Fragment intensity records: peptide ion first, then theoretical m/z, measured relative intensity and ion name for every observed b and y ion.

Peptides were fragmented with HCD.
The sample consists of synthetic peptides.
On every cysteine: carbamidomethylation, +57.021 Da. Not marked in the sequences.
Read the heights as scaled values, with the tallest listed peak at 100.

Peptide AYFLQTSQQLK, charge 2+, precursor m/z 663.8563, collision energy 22
147.113 -- 24 (y1)
235.108 -- 58 (b2)
260.197 -- 13 (y2)
382.176 -- 100 (b3)
388.255 -- 11 (y3)
416.730 -- 9 (y7^2)
473.272 -- 10 (y8^2)
495.260 -- 33 (b4)
516.314 -- 11 (y4)
546.806 -- 74 (y9^2)
603.346 -- 37 (y5)
623.319 -- 17 (b5)
628.338 -- 9 (y10^2)
704.394 -- 84 (y6)
724.366 -- 11 (b6)
811.398 -- 3 (b7)
832.452 -- 94 (y7)
939.457 -- 3 (b8)
945.536 -- 59 (y8)
1067.516 -- 6 (b9)
1092.605 -- 40 (y9)
1180.600 -- 14 (b10)

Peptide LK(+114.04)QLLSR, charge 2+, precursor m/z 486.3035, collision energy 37
175.119 -- 31 (y1)
262.151 -- 24 (y2)
356.229 -- 8 (b2)
375.235 -- 36 (y3)
429.761 -- 9 (y6^2)
484.288 -- 10 (b3)
488.319 -- 34 (y4)
616.378 -- 100 (y5)
858.516 -- 37 (y6)

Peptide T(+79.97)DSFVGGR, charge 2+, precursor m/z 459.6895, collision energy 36
175.119 -- 19 (y1)
232.140 -- 4 (y2)
289.162 -- 88 (y3)
388.230 -- 100 (y4)
535.299 -- 46 (y5)
622.331 -- 15 (y6)
737.358 -- 6 (y7)

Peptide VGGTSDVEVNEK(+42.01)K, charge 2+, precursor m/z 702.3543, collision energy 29
147.113 -- 12 (y1)
157.097 -- 18 (b2)
214.119 -- 18 (b3)
315.166 -- 15 (b4)
317.218 -- 33 (y2)
402.198 -- 3 (b5)
444.245 -- 2 (y7^2)
446.261 -- 12 (y3)
517.225 -- 21 (b6)
545.275 -- 3 (y9^2)
560.304 -- 55 (y4)
595.799 -- 5 (y10^2)
616.294 -- 8 (b7)
624.309 -- 4 (y11^2)
652.820 -- 9 (y12^2)
659.372 -- 46 (y5)
745.336 -- 11 (b8)
788.415 -- 100 (y6)
844.405 -- 5 (b9)
887.483 -- 55 (y7)
1002.510 -- 56 (y8)
1087.490 -- 3 (b11)
1089.542 -- 79 (y9)
1190.590 -- 10 (y10)
1247.611 -- 16 (y11)
1304.633 -- 31 (y12)

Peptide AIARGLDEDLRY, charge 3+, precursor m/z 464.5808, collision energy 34
182.081 -- 10 (y1)
185.128 -- 18 (b2)
338.182 -- 11 (y2)
412.267 -- 2 (b4)
451.266 -- 100 (y3)
469.288 -- 5 (b5)
566.293 -- 17 (y4)
568.788 -- 3 (y9^2)
582.372 -- 3 (b6)
604.307 -- 98 (y10^2)
660.849 -- 15 (y11^2)
695.336 -- 9 (y5)
697.399 -- 7 (b7)
810.363 -- 6 (y6)
980.468 -- 5 (y8)

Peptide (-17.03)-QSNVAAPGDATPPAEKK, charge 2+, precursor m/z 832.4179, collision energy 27
147.113 -- 1 (y1)
275.208 -- 3 (y2)
313.114 -- 12 (b3)
404.250 -- 1 (y3)
412.183 -- 63 (b4)
483.220 -- 85 (b5)
554.257 -- 24 (b6)
555.793 -- 29 (y11^2)
572.340 -- 3 (y5)
591.312 -- 14 (y12^2)
626.830 -- 6 (y13^2)
669.393 -- 34 (y6)
676.364 -- 2 (y14^2)
770.441 -- 5 (y7)
841.478 -- 7 (y8)
956.505 -- 2 (y9)
1013.526 -- 4 (y10)
1110.579 -- 100 (y11)
1181.616 -- 19 (y12)
1252.653 -- 11 (y13)

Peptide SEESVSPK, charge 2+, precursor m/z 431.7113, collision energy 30
147.113 -- 11 (y1)
217.082 -- 62 (b2)
244.166 -- 72 (y2)
331.198 -- 50 (y3)
346.124 -- 4 (b3)
430.266 -- 8 (y4)
517.298 -- 42 (y5)
646.341 -- 100 (y6)
775.383 -- 7 (y7)

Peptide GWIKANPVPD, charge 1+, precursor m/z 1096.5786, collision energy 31
231.098 -- 36 (y2)
244.108 -- 80 (b2)
330.166 -- 3 (y3)
357.192 -- 39 (b3)
427.219 -- 4 (y4)
485.287 -- 8 (b4)
541.262 -- 8 (y5)
556.324 -- 65 (b5)
670.367 -- 100 (b6)
740.394 -- 17 (y7)
767.420 -- 19 (b7)
853.478 -- 5 (y8)
866.488 -- 83 (b8)
963.541 -- 3 (b9)

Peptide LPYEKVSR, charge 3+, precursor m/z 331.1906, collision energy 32
175.119 -- 21 (y1)
211.144 -- 2 (b2)
245.161 -- 3 (y4^2)
262.151 -- 31 (y2)
309.682 -- 2 (y5^2)
361.219 -- 40 (y3)
391.214 -- 18 (y6^2)
439.740 -- 14 (y7^2)
489.314 -- 70 (y4)
618.357 -- 100 (y5)
781.420 -- 97 (y6)

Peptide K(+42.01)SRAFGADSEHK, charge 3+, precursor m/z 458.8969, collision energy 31
147.113 -- 26 (y1)
207.627 -- 6 (b3^2)
243.145 -- 8 (b4^2)
250.627 -- 17 (y4^2)
258.145 -- 4 (b2)
284.172 -- 54 (y2)
308.140 -- 19 (y5^2)
316.679 -- 9 (b5^2)
343.659 -- 15 (y6^2)
345.190 -- 23 (b6^2)
372.170 -- 18 (y7^2)
380.709 -- 8 (b7^2)
413.214 -- 7 (y3)
414.246 -- 22 (b3)
438.222 -- 11 (b8^2)
445.704 -- 1 (y8^2)
481.738 -- 1 (b9^2)
485.283 -- 49 (b4)
500.246 -- 52 (y4)
559.273 -- 9 (y10^2)
602.789 -- 70 (y11^2)
614.789 -- 6 (b11^2)
615.273 -- 84 (y5)
632.352 -- 33 (b5)
686.310 -- 24 (y6)
689.373 -- 100 (b6)
743.332 -- 53 (y7)
760.410 -- 20 (b7)
875.437 -- 17 (b8)
890.400 -- 4 (y8)
962.469 -- 5 (b9)
1091.512 -- 13 (b10)